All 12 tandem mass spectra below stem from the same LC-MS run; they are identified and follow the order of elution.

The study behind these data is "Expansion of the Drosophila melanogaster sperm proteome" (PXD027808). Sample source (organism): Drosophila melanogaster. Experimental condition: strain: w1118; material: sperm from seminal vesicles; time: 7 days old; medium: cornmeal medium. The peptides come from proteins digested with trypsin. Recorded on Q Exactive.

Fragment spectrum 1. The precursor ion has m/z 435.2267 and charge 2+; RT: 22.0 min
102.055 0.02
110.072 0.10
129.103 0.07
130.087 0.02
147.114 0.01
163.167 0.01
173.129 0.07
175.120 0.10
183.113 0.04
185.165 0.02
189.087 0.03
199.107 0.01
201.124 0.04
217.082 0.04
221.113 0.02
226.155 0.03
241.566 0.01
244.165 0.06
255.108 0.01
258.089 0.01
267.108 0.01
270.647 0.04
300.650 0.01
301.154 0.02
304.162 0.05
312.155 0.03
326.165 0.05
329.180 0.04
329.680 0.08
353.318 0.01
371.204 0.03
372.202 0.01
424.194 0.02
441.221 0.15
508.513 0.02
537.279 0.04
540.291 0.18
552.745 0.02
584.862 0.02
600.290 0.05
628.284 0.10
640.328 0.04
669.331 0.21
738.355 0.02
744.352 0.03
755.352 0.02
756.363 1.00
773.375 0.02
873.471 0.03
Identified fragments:
m/z 175.12: y1
m/z 304.16: y2
m/z 441.22: y3
m/z 540.29: y4
m/z 270.65: y4²⁺
m/z 669.33: y5
m/z 756.36: y6
m/z 201.12: b2
m/z 424.19: y3-NH3
m/z 326.17: y5-H2O²⁺
m/z 738.36: y6-H2O
m/z 183.11: b2-H2O
m/z 312.16: b3-H2O
m/z 173.13: a2
m/z 189.09: internal-SE-CO
m/z 217.08: internal-SE
m/z 267.11: internal-HE
m/z 102.06: imm. E
m/z 110.07: imm. H
Candidate peptides:
1. ISEVHER: 0.99
Precursor mass error: -1.6 ppm; Species: Drosophila melanogaster; Order not shown by the fragments: none

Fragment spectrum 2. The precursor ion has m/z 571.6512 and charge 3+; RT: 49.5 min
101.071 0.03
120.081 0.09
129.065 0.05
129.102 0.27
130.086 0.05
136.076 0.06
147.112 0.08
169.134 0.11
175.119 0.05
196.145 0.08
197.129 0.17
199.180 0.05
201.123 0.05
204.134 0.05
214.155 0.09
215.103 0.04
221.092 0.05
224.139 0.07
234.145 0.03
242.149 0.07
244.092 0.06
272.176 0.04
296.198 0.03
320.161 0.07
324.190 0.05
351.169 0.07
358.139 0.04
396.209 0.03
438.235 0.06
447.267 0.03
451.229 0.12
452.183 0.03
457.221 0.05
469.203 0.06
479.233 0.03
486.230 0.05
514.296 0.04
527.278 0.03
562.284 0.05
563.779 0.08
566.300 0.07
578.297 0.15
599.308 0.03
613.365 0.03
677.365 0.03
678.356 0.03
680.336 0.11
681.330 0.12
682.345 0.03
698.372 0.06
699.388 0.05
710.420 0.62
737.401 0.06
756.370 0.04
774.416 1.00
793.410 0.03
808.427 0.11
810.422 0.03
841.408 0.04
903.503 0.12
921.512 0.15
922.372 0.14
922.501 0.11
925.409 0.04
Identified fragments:
m/z 147.11: y1
m/z 204.13: y2
m/z 351.17: y3
m/z 578.30: y5
m/z 677.37: y6
m/z 774.42: y7
m/z 242.15: b2
m/z 129.10: y1-H2O
m/z 130.09: y1-NH3
m/z 514.30: y5-CH4SO
m/z 613.37: y6-CH4SO
m/z 710.42: y7-CH4SO
m/z 678.36: y12-NH3²⁺
m/z 224.14: b2-H2O
m/z 324.19: b3-NH3
m/z 438.24: b4-H2O
m/z 680.34: b6-H2O
m/z 808.43: b7-H2O
m/z 921.51: b8-H2O
m/z 922.50: b8-NH3
m/z 101.07: a1
m/z 214.16: a2
m/z 169.13: internal-PV-CO
m/z 197.13: internal-PV
m/z 215.10: internal-VD
m/z 244.09: internal-DQ
m/z 296.20: internal-PVV
m/z 358.14: internal-DQN
m/z 486.23: internal-DQNK
Candidate peptides:
1. QLVDQNKIPVVQM[Oxidation]GK: 0.99
Precursor mass error: +1.6 ppm; Order not shown by the fragments: Q1-L2, V3-I8, V11-Q12

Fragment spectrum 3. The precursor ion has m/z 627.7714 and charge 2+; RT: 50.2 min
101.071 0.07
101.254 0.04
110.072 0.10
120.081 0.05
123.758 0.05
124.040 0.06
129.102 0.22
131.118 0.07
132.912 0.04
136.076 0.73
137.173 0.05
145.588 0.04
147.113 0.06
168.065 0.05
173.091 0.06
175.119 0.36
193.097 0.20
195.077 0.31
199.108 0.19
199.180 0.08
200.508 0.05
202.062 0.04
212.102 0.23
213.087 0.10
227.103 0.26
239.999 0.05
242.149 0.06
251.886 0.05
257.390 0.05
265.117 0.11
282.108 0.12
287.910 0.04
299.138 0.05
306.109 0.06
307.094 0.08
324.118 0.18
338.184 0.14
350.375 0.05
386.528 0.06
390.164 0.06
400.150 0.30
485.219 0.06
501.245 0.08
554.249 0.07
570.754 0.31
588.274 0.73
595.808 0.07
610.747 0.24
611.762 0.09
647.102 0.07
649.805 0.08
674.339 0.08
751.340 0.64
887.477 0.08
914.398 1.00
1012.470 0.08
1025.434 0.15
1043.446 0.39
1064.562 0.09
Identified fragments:
m/z 175.12: y1
m/z 338.18: y2
m/z 501.25: y3
m/z 588.27: y4
m/z 751.34: y5
m/z 914.40: y6
m/z 1043.45: y7
m/z 570.75: y8²⁺
m/z 212.10: b2
m/z 1025.43: y7-H2O
m/z 195.08: b2-NH3
m/z 324.12: b3-NH3
m/z 199.11: internal-PE-CO
m/z 227.10: internal-PE
m/z 390.16: internal-PEY
m/z 136.08: imm. Y
Candidate peptides:
1. NPEYYSYYR: 0.90
Precursor mass error: -5.6 ppm; Order not shown by the fragments: none

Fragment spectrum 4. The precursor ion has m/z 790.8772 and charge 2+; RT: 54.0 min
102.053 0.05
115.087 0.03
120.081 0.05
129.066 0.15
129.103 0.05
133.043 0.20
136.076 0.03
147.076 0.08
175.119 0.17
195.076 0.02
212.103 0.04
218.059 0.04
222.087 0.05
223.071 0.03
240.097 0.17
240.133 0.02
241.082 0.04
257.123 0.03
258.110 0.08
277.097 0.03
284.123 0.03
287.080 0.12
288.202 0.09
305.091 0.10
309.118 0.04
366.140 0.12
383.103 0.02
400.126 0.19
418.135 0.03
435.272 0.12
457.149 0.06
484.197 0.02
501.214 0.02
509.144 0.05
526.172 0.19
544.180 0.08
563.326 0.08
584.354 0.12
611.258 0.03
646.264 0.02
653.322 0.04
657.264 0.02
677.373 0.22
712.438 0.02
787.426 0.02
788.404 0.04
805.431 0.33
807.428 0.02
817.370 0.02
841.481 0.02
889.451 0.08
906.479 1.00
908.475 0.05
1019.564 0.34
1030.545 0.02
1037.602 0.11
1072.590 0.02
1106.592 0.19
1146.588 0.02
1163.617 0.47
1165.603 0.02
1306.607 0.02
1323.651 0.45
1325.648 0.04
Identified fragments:
m/z 175.12: y1
m/z 288.20: y2
m/z 435.27: y3
m/z 563.33: y4
m/z 677.37: y5
m/z 805.43: y6
m/z 906.48: y7
m/z 1019.56: y8
m/z 1106.59: y9
m/z 1163.62: y10
m/z 1323.65: y11
m/z 258.11: b2
m/z 418.14: b3
m/z 788.40: y6-NH3
m/z 889.45: y7-NH3
m/z 1146.59: y10-NH3
m/z 653.32: y11-H2O²⁺
m/z 240.10: b2-H2O
m/z 241.08: b2-NH3
m/z 400.13: b3-H2O
m/z 457.15: b4-H2O
m/z 544.18: b5-H2O
m/z 657.26: b6-H2O
m/z 102.05: a1
m/z 218.06: internal-C[Carbamidomethyl]G
m/z 287.08: internal-C[Carbamidomethyl]GS-H2O
m/z 305.09: internal-C[Carbamidomethyl]GS
m/z 120.08: imm. F
m/z 133.04: imm. C(cam)
Candidate peptides:
1. EQC[Carbamidomethyl]GSITQNQFLR: 0.99
Precursor mass error: -0.9 ppm; Species: Drosophila melanogaster; Order not shown by the fragments: E1-Q2

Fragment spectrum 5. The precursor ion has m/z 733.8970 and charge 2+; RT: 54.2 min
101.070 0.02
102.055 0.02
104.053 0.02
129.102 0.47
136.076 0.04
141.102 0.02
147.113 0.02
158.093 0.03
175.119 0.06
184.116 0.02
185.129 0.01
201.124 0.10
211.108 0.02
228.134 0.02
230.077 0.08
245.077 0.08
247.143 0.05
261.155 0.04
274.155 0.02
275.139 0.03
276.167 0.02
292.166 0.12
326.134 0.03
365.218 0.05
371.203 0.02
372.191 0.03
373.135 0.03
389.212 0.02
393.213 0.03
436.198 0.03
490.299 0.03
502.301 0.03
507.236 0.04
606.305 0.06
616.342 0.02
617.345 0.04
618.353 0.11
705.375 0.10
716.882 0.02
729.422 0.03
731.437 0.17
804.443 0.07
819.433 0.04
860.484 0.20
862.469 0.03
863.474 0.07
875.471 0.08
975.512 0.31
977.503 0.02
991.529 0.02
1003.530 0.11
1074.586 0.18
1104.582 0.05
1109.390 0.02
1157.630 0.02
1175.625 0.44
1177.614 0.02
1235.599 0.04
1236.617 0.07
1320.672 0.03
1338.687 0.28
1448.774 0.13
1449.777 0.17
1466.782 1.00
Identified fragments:
m/z 175.12: y1
m/z 276.17: y2
m/z 490.30: y4
m/z 618.35: y5
m/z 731.44: y6
m/z 860.48: y7
m/z 975.51: y8
m/z 1074.59: y9
m/z 1175.63: y10
m/z 1338.69: y11
m/z 292.17: b2
m/z 393.21: b3
m/z 977.50: b8
m/z 158.09: y1-NH3
m/z 1320.67: y11-H2O
m/z 274.16: b2-H2O
m/z 275.14: b2-NH3
m/z 365.22: a3
m/z 1466.78: p
m/z 101.07: imm. Q
m/z 102.06: imm. E
m/z 136.08: imm. Y
Candidate peptides:
1. KYTVDELQTITR: 0.99
Precursor mass error: +1.2 ppm; Species: Drosophila melanogaster; Order not shown by the fragments: T9-I10

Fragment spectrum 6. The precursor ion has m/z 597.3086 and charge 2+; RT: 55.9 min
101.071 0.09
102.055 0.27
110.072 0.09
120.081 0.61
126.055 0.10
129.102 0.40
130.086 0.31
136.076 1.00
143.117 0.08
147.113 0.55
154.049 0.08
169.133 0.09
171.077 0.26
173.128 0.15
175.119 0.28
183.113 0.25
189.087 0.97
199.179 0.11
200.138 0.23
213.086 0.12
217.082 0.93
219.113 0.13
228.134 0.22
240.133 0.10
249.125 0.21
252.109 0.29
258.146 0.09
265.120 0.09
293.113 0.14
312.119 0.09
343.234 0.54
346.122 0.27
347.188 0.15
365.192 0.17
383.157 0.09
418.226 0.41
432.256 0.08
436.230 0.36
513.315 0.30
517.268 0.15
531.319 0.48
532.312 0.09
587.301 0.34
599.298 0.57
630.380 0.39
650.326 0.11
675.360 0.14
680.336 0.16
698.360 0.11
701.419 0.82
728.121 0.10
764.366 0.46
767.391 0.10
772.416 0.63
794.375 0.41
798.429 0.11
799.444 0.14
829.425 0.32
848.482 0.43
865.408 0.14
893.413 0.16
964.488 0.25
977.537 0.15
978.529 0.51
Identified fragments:
m/z 147.11: y1
m/z 347.19: y3
m/z 418.23: y4
m/z 531.32: y5
m/z 630.38: y6
m/z 701.42: y7
m/z 848.48: y8
m/z 977.54: y9
m/z 217.08: b2
m/z 346.12: b3
m/z 129.10: y1-H2O
m/z 130.09: y1-NH3
m/z 258.15: y2-H2O
m/z 829.43: b8-H2O
m/z 189.09: a2
m/z 102.06: imm. E
m/z 120.08: imm. F
Candidate peptides:
1. SEEFAVIAAEK: 0.99
Precursor mass error: +4.3 ppm; Species: Drosophila melanogaster; Order not shown by the fragments: S1-E2, A9-E10

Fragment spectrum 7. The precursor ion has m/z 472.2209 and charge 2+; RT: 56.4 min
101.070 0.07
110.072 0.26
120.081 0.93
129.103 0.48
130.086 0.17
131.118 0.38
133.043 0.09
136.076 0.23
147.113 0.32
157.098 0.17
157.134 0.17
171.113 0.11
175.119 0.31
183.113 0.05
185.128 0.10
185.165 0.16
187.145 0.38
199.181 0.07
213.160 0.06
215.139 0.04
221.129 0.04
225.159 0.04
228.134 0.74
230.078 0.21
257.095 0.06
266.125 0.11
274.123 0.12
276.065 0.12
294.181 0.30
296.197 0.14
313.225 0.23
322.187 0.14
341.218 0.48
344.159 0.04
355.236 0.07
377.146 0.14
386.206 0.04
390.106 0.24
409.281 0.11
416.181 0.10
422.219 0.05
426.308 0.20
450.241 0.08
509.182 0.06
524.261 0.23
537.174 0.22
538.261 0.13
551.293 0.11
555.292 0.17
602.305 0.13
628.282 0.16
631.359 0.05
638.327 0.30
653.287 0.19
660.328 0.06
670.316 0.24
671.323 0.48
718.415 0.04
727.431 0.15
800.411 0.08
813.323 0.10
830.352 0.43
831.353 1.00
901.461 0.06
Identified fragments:
m/z 147.11: y1
m/z 294.18: y2
m/z 555.29: y4
m/z 670.32: y5
m/z 830.35: y6
m/z 274.12: b2
m/z 129.10: y1-H2O
m/z 130.09: y1-NH3
m/z 538.26: y4-NH3
m/z 653.29: y5-NH3
m/z 813.32: y6-NH3
m/z 377.15: internal-DNF
m/z 390.11: internal-C[Carbamidomethyl]DN
m/z 537.17: internal-C[Carbamidomethyl]DNF
m/z 120.08: imm. F
m/z 133.04: imm. C(cam)
Candidate peptides:
1. LC[Carbamidomethyl]DNFFK: 0.99
Precursor mass error: +0.3 ppm; Species: Drosophila melanogaster; Order not shown by the fragments: N4-F5

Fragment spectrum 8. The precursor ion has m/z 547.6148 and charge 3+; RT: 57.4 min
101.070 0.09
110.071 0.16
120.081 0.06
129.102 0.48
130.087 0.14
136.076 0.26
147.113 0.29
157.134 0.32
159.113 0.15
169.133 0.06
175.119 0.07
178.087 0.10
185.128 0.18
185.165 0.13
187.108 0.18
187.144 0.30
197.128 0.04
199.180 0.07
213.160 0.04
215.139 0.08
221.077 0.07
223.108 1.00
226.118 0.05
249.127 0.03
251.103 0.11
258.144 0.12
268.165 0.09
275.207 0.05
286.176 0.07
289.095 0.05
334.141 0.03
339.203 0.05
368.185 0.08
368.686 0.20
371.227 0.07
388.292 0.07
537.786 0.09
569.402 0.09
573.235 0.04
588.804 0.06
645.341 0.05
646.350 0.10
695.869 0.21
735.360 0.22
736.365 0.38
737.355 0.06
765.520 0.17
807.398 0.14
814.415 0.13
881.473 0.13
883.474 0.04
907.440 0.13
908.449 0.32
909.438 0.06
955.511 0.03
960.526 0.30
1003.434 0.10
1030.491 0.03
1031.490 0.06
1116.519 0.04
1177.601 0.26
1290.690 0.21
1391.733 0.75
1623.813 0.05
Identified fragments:
m/z 147.11: y1
m/z 275.21: y2
m/z 388.29: y3
m/z 960.53: y7
m/z 588.80: y9²⁺
m/z 645.34: y10²⁺
m/z 695.87: y11²⁺
m/z 251.10: b2
m/z 129.10: y1-H2O
m/z 130.09: y1-NH3
m/z 334.14: b3-H2O
m/z 223.11: a2
m/z 136.08: imm. Y
Candidate peptides:
1. SYTITDWRDDLKK: 0.99
Precursor mass error: +1.2 ppm; Species: Drosophila melanogaster; Order not shown by the fragments: S1-Y2, T5-D6, W7-D10

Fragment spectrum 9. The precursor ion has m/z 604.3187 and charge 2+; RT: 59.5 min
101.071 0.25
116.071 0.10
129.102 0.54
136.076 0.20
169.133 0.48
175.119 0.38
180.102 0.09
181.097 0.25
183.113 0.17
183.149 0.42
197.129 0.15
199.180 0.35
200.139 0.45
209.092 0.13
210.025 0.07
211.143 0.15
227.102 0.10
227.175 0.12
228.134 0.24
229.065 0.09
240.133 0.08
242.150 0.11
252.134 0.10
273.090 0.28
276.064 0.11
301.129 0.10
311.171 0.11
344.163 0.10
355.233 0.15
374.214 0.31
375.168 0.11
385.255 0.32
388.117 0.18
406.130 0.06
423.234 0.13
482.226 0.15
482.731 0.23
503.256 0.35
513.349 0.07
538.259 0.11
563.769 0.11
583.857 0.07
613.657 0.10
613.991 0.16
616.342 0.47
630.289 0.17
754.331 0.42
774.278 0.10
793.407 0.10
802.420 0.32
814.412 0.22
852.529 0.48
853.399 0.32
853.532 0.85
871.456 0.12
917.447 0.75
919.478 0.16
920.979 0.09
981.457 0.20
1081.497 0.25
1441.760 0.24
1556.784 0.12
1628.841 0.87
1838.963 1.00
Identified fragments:
m/z 175.12: y1
m/z 423.23: y3
m/z 538.26: y4
m/z 754.33: y6
m/z 853.40: y7
m/z 981.46: y8
m/z 227.18: b2
m/z 355.23: b3
m/z 482.23: y8-H2O²⁺
m/z 199.18: a2
m/z 101.07: imm. Q
Candidate peptides:
1. LLQVSEDFTR: 0.99
Precursor mass error: -1.3 ppm; Order not shown by the fragments: S5-E6, F8-T9

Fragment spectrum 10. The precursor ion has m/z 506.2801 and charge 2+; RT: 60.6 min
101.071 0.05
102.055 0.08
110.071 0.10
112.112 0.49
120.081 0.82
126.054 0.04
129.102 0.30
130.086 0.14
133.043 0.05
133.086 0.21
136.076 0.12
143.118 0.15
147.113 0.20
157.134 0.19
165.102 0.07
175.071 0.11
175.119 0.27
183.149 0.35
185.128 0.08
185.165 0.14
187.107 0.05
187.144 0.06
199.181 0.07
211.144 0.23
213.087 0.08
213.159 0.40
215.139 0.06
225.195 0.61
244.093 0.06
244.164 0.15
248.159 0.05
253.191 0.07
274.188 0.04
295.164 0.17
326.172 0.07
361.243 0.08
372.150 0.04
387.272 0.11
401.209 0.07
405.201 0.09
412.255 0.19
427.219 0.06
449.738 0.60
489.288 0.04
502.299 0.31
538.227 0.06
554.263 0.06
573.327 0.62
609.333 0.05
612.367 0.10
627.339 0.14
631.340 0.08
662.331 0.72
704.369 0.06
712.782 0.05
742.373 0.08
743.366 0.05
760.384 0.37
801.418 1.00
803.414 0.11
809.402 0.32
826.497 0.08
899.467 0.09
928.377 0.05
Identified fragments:
m/z 147.11: y1
m/z 248.16: y2
m/z 361.24: y3
m/z 573.33: y5
m/z 704.37: y6
m/z 801.42: y7
m/z 401.21: y7²⁺
m/z 449.74: y8²⁺
m/z 211.14: b2
m/z 129.10: y1-H2O
m/z 130.09: y1-NH3
m/z 183.15: a2
m/z 326.17: internal-PDL
m/z 427.22: internal-PDLT
m/z 554.26: internal-PMPDL
Candidate peptides:
1. LPPMPDLTK: 0.99
Precursor mass error: -1.4 ppm; Species: Drosophila melanogaster; Order not shown by the fragments: P5-D6
Likely also present: DSFC[Carbamidomethyl]DLVR [z=2] - y1 175.12, y2 274.19, y3 387.27, y4 502.30, y5 662.33, y6 809.40

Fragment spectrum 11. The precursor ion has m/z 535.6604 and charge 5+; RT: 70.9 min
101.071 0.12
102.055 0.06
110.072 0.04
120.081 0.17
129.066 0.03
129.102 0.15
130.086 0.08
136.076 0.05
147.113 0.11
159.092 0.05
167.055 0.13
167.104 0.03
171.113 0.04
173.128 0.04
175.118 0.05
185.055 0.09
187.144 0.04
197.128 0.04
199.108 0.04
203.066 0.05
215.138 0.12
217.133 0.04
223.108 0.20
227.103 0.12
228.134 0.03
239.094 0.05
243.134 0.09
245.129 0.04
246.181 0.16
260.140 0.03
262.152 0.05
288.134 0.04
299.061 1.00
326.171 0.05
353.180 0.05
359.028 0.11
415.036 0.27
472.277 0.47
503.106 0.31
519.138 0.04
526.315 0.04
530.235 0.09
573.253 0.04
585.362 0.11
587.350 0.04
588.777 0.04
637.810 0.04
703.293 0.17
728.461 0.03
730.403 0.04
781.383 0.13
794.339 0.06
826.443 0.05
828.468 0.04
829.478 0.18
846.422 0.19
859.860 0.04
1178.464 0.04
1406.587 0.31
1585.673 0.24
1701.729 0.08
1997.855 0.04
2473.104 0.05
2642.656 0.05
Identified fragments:
m/z 147.11: y1
m/z 246.18: y2
m/z 472.28: y4
m/z 585.36: y5
m/z 829.48: y7
m/z 1178.46: b9
m/z 703.29: b11²⁺
m/z 573.25: b14³⁺
m/z 129.10: y1-H2O
m/z 130.09: y1-NH3
m/z 1585.67: b13-H2O
m/z 203.07: a2
m/z 326.17: internal-PEV
m/z 101.07: imm. Q
m/z 102.06: imm. E
m/z 110.07: imm. H
m/z 120.08: imm. F
Candidate peptides:
1. DDLM[Oxidation]EHFHHINPTNQPFLPEVK: 0.90
Precursor mass error: +0.4 ppm; Order not shown by the fragments: D1-H9, I10-N11, P12-N14, P16-F17, P19-E20

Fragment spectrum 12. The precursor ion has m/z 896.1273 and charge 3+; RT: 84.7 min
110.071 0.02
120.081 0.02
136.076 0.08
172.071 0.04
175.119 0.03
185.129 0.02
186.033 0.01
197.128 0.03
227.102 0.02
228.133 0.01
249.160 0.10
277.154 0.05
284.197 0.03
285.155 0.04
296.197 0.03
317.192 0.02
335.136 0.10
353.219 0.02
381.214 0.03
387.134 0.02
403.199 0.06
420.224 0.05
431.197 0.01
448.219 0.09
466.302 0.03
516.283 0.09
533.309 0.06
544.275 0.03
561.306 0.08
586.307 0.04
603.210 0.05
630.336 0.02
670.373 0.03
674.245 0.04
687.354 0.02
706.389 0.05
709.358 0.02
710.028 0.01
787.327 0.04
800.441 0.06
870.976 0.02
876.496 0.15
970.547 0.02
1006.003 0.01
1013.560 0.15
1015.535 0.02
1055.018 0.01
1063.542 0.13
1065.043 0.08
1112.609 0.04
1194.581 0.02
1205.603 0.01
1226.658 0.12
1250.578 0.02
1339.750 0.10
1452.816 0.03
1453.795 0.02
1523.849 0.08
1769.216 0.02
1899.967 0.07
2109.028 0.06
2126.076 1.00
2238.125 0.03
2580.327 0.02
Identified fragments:
m/z 175.12: y1
m/z 317.19: y3
m/z 706.39: y6
m/z 876.50: y8
m/z 1013.56: y9
m/z 1112.61: y10
m/z 1226.66: y11
m/z 1339.75: y12
m/z 670.37: y12²⁺
m/z 1452.82: y13
m/z 1523.85: y14
m/z 1899.97: y17
m/z 2126.08: y19
m/z 1063.54: y19²⁺
m/z 1205.60: y22²⁺
m/z 277.15: b2
m/z 448.22: b4
m/z 561.31: b5
m/z 1006.00: y18-H2O²⁺
m/z 2109.03: y19-NH3
m/z 1055.02: y19-NH3²⁺
m/z 431.20: b4-NH3
m/z 544.28: b5-NH3
m/z 249.16: a2
m/z 420.22: a4
m/z 533.31: a5
m/z 172.07: internal-GN
m/z 185.13: internal-AI
m/z 227.10: internal-PE
m/z 228.13: internal-NL
m/z 285.16: internal-GNL
m/z 335.14: internal-YGN
m/z 387.13: internal-PEC[Carbamidomethyl]
m/z 603.21: internal-PEC[Carbamidomethyl]TD
m/z 674.25: internal-PEC[Carbamidomethyl]TDA
m/z 110.07: imm. H
m/z 120.08: imm. F
m/z 136.08: imm. Y
Candidate peptides:
1. LYGNLPEC[Carbamidomethyl]TDAIINVHGIFIEAAR: 0.99
Precursor mass error: +0.6 ppm; Species: Drosophila melanogaster; Order not shown by the fragments: L1-Y2, G3-N4, P6-E7, C8-D10, G17-I18, F19-E21